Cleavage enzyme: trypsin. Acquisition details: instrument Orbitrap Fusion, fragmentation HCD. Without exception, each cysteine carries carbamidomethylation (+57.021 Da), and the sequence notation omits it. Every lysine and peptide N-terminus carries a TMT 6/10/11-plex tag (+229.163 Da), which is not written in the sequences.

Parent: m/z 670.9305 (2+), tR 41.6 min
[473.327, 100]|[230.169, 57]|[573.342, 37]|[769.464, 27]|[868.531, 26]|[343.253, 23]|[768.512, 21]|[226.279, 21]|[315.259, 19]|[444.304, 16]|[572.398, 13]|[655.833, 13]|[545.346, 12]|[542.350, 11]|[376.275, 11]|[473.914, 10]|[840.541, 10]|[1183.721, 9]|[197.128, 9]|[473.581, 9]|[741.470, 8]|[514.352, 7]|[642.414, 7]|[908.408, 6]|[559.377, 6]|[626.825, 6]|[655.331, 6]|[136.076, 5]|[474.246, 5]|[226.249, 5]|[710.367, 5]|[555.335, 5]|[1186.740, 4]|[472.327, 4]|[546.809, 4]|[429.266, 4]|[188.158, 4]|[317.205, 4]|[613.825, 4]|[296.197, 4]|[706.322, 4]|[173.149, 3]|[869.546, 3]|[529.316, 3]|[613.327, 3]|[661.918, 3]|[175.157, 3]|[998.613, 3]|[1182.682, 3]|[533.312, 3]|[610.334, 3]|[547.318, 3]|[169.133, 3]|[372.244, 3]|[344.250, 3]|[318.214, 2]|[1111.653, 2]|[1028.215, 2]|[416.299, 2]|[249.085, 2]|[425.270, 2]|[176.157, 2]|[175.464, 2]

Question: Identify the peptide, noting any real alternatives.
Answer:
1. LTEPVVPK 0.99

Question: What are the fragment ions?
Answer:
* 169.133 = internal-PV-CO
* 197.128 = internal-PV
* 230.169 = intact tag
* 296.197 = internal-PVV
* 315.259 = a1
* 343.253 = b1
* 376.275 = y1
* 444.304 = b2
* 473.327 = y2
* 545.346 = a3
* 555.335 = b3-H2O
* 572.398 = y3
* 573.342 = b3
* 661.918 = p-H2O^2
* 741.470 = a5
* 768.512 = y5
* 769.464 = b5
* 840.541 = a6
* 868.531 = b6
* 998.613 = y7

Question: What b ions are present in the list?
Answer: b1, b2, b3, b5 and b6.

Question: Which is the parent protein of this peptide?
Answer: Lysosomal acid phosphatase (ACP2, P11117), residues 357 to 364.

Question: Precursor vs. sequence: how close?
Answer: Theory gives m/z 670.9313; the error is then -1.2 ppm.